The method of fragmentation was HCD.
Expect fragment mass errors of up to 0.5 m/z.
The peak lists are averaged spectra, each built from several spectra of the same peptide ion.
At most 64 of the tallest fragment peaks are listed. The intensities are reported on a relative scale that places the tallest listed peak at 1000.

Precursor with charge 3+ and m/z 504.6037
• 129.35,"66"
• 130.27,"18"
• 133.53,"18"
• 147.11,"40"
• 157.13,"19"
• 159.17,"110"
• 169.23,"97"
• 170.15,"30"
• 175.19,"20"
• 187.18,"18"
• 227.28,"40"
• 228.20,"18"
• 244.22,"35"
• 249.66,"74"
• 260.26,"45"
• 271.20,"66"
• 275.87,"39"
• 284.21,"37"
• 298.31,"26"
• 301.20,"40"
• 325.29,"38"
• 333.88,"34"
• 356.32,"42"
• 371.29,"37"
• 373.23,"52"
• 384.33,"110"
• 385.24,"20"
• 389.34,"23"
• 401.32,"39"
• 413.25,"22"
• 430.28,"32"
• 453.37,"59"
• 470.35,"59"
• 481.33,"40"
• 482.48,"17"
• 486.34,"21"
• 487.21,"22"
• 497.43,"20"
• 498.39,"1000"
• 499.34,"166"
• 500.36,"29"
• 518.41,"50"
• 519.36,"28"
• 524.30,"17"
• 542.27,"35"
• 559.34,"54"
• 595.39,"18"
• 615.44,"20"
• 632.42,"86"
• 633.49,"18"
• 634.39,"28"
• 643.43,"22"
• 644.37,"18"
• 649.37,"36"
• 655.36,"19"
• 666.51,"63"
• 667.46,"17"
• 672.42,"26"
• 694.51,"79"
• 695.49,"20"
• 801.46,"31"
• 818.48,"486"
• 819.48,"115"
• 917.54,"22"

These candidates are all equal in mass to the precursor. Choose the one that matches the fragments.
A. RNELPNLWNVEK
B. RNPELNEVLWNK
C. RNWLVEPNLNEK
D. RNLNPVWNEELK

D
b and y ions matched: 4 for A, 3 for B, 3 for C and 16 for D.

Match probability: 99%
Fragment assignments:
y1: 147.11
immonium W: 159.17
y2: 260.26
b2: 271.20
a3: 356.32
y3-H2O: 371.29
b3: 384.33
b3 M+1: 385.24
y3: 389.34
b4-NH3: 481.33
b4-NH3 M+1: 482.48
b4: 498.39
b4 M+1: 499.34
y4: 518.41
b5: 595.39
y5: 632.42
y5 M+1: 633.49
b6: 694.51
b6 M+1: 695.49
y6-NH3: 801.46
y6: 818.48
y6 M+1: 819.48
y7: 917.54